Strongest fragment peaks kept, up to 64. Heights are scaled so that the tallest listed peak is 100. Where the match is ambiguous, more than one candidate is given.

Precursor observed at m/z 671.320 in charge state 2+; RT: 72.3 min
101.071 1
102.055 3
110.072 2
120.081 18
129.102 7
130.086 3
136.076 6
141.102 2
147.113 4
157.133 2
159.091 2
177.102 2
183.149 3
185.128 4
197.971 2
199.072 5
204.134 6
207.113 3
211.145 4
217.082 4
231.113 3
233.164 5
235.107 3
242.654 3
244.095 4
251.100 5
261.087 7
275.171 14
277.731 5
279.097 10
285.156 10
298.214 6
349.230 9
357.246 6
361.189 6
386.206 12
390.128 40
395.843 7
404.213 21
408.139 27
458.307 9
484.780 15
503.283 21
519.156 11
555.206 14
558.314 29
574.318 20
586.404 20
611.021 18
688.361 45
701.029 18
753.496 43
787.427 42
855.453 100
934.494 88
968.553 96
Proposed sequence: [+27.9949]-YSEFVNAVEAGK
Confidence: probable
Other candidates: none in contention
Modified residues: formylation on the N-terminus
Share of listed intensity explained: 50%
Bond coverage: 10 of 11
Order not shown by the fragments: Y1-S2
Peak identities: y1 +K = 147.113, y2 +G = 204.134, y3 +A = 275.171, y4 +E = 404.213, y5 +V = 503.283, y6 +A = 574.318, y7 +N = 688.361, y8 +V = 787.427, y9 +F = 934.494, b2 +[+27.9949]-YS = 279.097, b3 +E = 408.139, b4 +F = 555.206, y1-H2O = 129.102, y1-NH3 = 130.086, y4-H2O = 386.206, b2-H2O = 261.087, b3-H2O = 390.128, a2 = 251.100, internal SE-H2O = 199.072, internal SE = 217.082, internal VNA = 285.156, internal FVN = 361.189, imm(E) = 102.055, imm(F) = 120.081, imm(Y) = 136.076

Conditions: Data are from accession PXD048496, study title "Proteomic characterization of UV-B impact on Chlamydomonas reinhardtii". Sample: Chlamydomonas reinhardtii. Experimental condition: material: cells, membrane-enriched pellet; treatment: UV-B; time: 16 h; medium: High Salt Medium. Proteins were cut into peptides with trypsin. Acquisition instrument: Q Exactive HF.